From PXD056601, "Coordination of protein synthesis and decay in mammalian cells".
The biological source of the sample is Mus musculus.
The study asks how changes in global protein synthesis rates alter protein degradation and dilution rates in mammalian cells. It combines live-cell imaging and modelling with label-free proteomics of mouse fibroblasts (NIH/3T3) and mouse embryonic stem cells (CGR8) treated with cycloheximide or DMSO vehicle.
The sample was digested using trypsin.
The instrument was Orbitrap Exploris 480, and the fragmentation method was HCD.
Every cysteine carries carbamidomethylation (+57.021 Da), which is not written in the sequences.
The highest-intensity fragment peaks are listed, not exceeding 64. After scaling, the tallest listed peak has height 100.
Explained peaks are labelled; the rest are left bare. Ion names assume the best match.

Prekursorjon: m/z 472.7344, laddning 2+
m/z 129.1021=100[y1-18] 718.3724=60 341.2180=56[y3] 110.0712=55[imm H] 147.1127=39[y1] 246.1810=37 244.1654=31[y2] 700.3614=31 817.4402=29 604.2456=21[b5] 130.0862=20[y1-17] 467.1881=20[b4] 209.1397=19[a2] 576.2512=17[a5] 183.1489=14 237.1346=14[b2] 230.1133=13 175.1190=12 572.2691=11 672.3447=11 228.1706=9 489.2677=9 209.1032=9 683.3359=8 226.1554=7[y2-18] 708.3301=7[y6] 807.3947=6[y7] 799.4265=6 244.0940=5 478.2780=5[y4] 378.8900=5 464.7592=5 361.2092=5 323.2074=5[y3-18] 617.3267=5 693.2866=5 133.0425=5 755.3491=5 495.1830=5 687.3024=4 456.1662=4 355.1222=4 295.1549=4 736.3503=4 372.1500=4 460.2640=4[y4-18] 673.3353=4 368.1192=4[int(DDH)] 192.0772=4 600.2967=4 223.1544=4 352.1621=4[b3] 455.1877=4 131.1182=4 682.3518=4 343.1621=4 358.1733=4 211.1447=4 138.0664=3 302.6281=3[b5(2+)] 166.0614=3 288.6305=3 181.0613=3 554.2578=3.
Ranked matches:
  HVDDHPPK (0.99)
Mods: none | Error: +3.2 ppm | Bonds covered: 7 of 7 | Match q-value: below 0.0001 | Protein match: Tight junction protein 1 (Tjp1, P39447) | Location: 358-365 | Taxon: Mus musculus | Precursor neutral mass: 943.454 Da
Another precursor seems to contribute: KVTQQDVK (2+), giving b2 (228.1706), y2 (246.1810), y3 (361.2092), y4 (489.2677), y5 (617.3267), b6 (700.3614), y6 (718.3724), b7 (799.4265), y7 (817.4402)